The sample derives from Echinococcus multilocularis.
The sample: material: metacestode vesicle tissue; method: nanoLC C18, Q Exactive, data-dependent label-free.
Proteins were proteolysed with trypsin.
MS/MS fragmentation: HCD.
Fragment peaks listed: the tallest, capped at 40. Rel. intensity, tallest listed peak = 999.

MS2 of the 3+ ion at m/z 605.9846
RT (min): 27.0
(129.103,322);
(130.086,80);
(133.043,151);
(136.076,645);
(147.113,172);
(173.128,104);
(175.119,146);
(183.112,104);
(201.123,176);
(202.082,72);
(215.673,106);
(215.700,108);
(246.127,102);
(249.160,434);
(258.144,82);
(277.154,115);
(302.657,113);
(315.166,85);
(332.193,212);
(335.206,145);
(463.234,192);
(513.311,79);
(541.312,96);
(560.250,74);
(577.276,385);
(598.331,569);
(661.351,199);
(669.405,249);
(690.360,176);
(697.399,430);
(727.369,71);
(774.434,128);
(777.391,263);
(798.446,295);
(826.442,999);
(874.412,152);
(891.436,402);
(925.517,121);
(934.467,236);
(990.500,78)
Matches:
  LRDGVGVEVNSINMGQK | 99%
Mods: none | Molecular formula: C75H130N24O26S | Calculated monoisotopic mass: 1814.9309 Da | Cleavages seen: 11 of 16 | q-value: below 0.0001 | From protein: Protein GPR107 (EmuJ_000139800, A0A087VZD9) | Location: 163-179
Marked peaks:
826.44	b8
598.33	b6
697.40	b7
891.44	y8
577.28	y5
129.10	y1-H2O
798.45	a8
777.39	y7
669.41	a7
332.19	y3
463.23	y4
201.12	int(SI)
690.36	y6
147.11	y1
874.41	y8-NH3
925.52	b9
183.11	int(SI-H2O)
173.13	int(SI-CO)
541.31	b5
315.17	y3-NH3
258.14	y2-NH3
130.09	y1-NH3
513.31	a5
990.50	y9
560.25	y5-NH3
202.08	int(NS)